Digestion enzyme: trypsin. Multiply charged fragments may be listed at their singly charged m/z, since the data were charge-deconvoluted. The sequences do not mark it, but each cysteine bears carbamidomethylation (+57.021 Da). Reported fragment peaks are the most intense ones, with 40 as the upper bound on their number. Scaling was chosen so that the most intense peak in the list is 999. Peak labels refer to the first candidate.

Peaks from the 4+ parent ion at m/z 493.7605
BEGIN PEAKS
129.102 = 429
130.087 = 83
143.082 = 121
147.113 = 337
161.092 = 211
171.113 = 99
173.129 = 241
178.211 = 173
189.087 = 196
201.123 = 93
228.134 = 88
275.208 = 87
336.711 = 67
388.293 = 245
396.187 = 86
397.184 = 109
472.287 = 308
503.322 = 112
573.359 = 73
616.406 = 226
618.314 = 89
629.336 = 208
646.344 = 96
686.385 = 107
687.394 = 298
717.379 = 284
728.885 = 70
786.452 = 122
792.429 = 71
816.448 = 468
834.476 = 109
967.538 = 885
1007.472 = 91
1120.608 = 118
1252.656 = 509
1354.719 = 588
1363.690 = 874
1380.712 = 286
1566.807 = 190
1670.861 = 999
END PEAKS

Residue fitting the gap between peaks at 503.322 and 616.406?
A residue mass of 113.084, that of leucine or isoleucine (L/I), matches the observed gap of 113.084.

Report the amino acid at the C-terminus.
K, lysine.

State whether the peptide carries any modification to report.
No, none.

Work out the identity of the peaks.
129.102: y1-H2O
130.087: y1-NH3
147.113: y1
161.092: ST-CO internal
173.129: a2
189.087: ST internal
201.123: b2
275.208: y2
388.293: y3
503.322: y4
616.406: y5
618.314: b6
629.336: y11++
834.476: y7
1120.608: y10
1354.719: y12
1566.807: y14-NH3
1670.861: y15

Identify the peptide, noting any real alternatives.
LSTSQTPHGQTSMLDLKK - 0.99